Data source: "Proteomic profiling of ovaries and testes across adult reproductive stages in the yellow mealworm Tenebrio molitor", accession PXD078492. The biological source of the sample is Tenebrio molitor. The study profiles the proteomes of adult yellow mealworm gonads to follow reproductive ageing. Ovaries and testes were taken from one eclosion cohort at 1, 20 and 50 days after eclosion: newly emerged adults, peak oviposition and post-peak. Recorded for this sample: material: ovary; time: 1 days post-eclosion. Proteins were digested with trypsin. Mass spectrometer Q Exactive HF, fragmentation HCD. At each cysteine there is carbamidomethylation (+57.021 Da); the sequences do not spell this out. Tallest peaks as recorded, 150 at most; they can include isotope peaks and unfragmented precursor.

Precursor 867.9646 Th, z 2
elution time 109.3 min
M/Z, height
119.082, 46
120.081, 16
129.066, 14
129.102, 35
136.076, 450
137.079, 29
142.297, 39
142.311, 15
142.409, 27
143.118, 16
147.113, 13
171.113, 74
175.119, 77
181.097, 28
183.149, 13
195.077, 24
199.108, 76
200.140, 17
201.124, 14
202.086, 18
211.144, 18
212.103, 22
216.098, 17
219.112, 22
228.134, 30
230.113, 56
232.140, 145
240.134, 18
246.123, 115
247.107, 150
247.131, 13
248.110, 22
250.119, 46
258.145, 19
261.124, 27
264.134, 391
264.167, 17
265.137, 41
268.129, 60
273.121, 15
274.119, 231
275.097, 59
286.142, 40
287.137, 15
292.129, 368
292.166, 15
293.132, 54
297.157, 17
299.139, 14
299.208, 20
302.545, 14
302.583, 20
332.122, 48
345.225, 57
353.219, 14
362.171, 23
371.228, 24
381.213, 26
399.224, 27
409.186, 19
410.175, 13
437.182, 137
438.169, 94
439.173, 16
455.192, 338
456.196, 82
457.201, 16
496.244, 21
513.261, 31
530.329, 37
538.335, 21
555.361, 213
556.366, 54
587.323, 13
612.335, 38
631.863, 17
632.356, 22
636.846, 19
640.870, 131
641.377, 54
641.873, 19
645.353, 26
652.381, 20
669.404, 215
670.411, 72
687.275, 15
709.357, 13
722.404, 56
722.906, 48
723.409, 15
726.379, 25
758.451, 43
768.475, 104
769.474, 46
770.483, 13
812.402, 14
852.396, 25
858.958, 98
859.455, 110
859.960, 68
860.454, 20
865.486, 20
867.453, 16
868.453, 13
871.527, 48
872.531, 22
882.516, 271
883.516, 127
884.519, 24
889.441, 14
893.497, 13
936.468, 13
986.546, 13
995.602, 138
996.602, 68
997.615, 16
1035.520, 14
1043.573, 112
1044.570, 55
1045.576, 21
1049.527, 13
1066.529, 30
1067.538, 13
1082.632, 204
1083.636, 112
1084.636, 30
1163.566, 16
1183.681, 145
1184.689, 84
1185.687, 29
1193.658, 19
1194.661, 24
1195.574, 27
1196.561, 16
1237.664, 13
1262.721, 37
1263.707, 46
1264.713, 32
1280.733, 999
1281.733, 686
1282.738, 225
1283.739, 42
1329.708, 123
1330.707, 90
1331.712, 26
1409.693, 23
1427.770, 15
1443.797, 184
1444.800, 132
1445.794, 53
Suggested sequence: QYYPTSLNVNPLLGR
How sure: 99%
Modifications: none; Calculated monoisotopic mass: 1733.9101 Da; Cleavages seen: 12 of 14; Protein match: 56 kDa early-staged encapsulation-inducing protein (enp-2, Q9Y1W6); Species: Tenebrio molitor; Measured neutral mass: 1733.915 Da; Residues whose order the peaks leave open: Q1-Y2, P11-L12
Identified fragments: imm Y 136.076; imm Y isotope 137.079; LG-CO internal 143.118; LG internal 171.113; y1 175.119; PT-H2O internal 181.097; PL-CO internal 183.149; PT internal 199.108; LN-CO internal 200.140; SL internal 201.124; PL internal 211.144; NP internal 212.103; LN internal 228.134; y2 232.140; YP internal 261.124; a2 264.134; a2 isotope 265.137; PTS-H2O internal 268.129; b2-H2O 274.119; PTS internal 286.142; b2 292.129; b2 isotope 293.132; y3 345.225; YPT internal 362.171; PTSL internal 399.224; b3-H2O 437.182; b3-NH3 438.169; b3-NH3 isotope 439.173; b3 455.192; b3 isotope 456.196; b3 2nd isotope 457.201; y5-NH3 538.335; y5 555.361; y5 isotope 556.366; PTSLNV internal 612.335; y12-H2O 2+ 631.863; y12-NH3 2+ 632.356; y12 2+ 640.870; y12 2+ isotope 641.377; y12 2+ 2nd isotope 641.873; y6-NH3 652.381; y6 669.404; y6 isotope 670.411; y13 2+ 722.404; y13 2+ isotope 722.906; y13 2+ 2nd isotope 723.409; y7 768.475; y7 isotope 769.474; y7 2nd isotope 770.483; parent-H2O 2+ 858.958; parent-H2O 2+ isotope 859.455; parent-H2O 2+ 2nd isotope 859.960; parent-H2O 2+ 3rd isotope 860.454; y8-NH3 865.486; y8 882.516; y8 isotope 883.516; y8 2nd isotope 884.519; y9 995.602; y9 isotope 996.602; b9 1066.529; b9 isotope 1067.538; y10 1082.632; y10 isotope 1083.636; y10 2nd isotope 1084.636; y11 1183.681; y11 isotope 1184.689; y11 2nd isotope 1185.687; y12-H2O 1262.721; y12-NH3 1263.707; y12-NH3 isotope 1264.713; y12 1280.733; y12 isotope 1281.733; y12 2nd isotope 1282.738; y12 3rd isotope 1283.739; y13 1443.797; y13 isotope 1444.800; y13 2nd isotope 1445.794